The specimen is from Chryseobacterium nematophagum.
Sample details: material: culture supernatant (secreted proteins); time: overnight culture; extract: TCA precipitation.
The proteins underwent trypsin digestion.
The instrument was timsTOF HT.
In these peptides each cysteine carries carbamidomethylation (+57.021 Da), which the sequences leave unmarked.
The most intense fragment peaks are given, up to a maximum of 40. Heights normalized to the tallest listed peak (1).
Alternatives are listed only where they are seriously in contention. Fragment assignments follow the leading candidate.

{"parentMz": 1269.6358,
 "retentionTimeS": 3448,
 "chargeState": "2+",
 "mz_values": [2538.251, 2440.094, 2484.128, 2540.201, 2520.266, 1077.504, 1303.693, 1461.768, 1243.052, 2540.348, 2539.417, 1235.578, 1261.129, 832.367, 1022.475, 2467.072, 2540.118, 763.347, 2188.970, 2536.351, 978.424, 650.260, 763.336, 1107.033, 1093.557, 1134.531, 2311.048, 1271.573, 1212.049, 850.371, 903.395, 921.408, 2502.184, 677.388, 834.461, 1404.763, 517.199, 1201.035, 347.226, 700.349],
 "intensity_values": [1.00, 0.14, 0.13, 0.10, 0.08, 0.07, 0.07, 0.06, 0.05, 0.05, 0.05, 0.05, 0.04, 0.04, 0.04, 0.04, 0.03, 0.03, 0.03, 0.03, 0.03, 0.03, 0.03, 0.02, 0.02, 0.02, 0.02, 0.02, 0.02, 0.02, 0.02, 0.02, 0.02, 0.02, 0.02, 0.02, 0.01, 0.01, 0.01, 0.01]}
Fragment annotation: y3 = 347.226; y8 = 834.461; y10 = 1093.557; y12 = 1303.693; y13 = 1404.763; y14 = 1461.768; b5 = 650.260; b6 = 763.336; b7 = 850.371; b8 = 921.408; b9 = 978.424; b10 = 1077.504; b11 = 1134.531; b12 = 1235.578; b7-H2O = 832.367; b8-H2O = 903.395; prec-NH3 2+ = 1261.129; prec = 2538.251
ID: FNDWSISAGVGTPLMQSADLTSIK
Reliability: 0.90
Runners-up: n/a
Mods: none
Chemical formula: C112H176N28O37S
Calculated monoisotopic mass: 2537.2472 Da
Error: +3.9 ppm
Bond coverage: 11 of 23
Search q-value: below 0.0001
Stretches of unproven order: F1-S5, P13-L14, M15-Q16, S17-T21, S22-K24